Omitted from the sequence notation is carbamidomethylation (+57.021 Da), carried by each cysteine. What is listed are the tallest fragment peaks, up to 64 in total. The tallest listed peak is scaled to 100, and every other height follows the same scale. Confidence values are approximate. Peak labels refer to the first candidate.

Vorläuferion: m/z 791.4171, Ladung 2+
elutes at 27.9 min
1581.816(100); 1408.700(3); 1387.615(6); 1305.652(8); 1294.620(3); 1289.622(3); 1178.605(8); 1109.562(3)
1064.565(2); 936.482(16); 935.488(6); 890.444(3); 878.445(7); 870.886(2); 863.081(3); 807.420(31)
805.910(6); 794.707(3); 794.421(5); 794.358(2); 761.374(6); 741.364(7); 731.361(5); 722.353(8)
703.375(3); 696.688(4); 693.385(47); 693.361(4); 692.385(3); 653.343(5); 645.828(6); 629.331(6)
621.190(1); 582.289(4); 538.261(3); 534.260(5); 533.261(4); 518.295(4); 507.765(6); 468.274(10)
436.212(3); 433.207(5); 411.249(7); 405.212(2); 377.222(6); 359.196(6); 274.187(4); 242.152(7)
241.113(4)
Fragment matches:
274.187	y2 +VR
411.249	y3 +H
468.274	y4 +G
693.385	y6 +PQ
807.420	y7 +N
935.488	y8 +Q
1305.652	y11 +QLE
653.343	y11^2
405.212	b3 +LYQ
518.295	b4 +L
629.331	b5-H2O
377.222	a3
1581.816	precursor
534.260	internal-YQLE
Best hit: LYQLEQNPQGHVR
Probability: 0.90
Runners-up: none
Modified residues: none; Formula: C69H108N22O21; Mass error: +8.7 ppm; Intensity explained: 60%; Backbone bonds with an ion: 9 of 12; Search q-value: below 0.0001; Source protein: GDSL-like Lipase/Acylhydrolase family protein (SAMN05444388_103231, A0A1M5KVJ9); Residues: 105-117; Protein's organism: Flavobacterium johnsoniae; Precursor neutral mass: 1580.820 Da

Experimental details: Source species: Flavobacterium johnsoniae. Conditions of this sample: medium: CYE medium. Digestion was done with trypsin. Instrument | timsTOF Pro.